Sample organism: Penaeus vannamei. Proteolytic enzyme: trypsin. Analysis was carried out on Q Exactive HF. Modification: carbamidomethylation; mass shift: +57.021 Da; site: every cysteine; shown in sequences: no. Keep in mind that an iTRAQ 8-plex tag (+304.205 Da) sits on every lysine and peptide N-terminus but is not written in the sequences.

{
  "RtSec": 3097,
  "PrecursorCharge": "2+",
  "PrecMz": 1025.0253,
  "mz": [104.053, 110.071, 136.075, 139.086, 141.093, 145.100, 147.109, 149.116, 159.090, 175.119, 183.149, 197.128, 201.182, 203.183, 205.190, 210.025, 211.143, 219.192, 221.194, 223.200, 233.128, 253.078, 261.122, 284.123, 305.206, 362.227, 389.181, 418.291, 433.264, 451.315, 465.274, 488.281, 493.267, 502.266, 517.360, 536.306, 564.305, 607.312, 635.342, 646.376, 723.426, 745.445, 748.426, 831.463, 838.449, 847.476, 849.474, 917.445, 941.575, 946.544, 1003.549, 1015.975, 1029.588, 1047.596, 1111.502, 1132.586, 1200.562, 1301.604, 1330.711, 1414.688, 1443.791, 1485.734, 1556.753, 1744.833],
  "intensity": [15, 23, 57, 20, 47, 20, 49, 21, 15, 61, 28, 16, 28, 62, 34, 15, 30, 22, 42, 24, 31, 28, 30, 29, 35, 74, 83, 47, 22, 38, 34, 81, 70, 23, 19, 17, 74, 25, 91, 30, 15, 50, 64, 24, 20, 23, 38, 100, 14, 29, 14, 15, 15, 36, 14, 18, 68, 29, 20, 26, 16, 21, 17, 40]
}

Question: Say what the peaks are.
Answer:
| m/z | ion |
|---|---|
| 917.445 | y7 |
| 635.342 | b4 |
| 488.281 | y4 |
| 362.227 | b1 |
| 564.305 | b3 |
| 493.267 | b2 |
| 1200.562 | y10 |
| 748.426 | b5 |
| 175.119 | y1 |
| 849.474 | b6 |
| 465.274 | a2 |
| 284.123 | internal-PAD |
| 1301.604 | y11 |
| 946.544 | b7 |
| 1414.688 | y12 |
| 831.463 | b6-H2O |
| 1485.734 | y13 |
| 1132.586 | b9 |
| 1556.753 | y14 |
| 536.306 | a3 |
| 159.090 | imm(W) |
| 104.053 | imm(M) |

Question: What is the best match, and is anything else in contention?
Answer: GMAALTPADWQDLAER
Est. probability: 0.99

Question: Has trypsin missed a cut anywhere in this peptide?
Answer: It has none.

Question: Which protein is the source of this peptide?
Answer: Sphingomyelin phosphodiesterase (C7M84_010763, A0A423T323), residues 538 to 553.

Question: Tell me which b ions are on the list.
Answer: b1, b2, b3, b4, b5, b6, b7 and b9.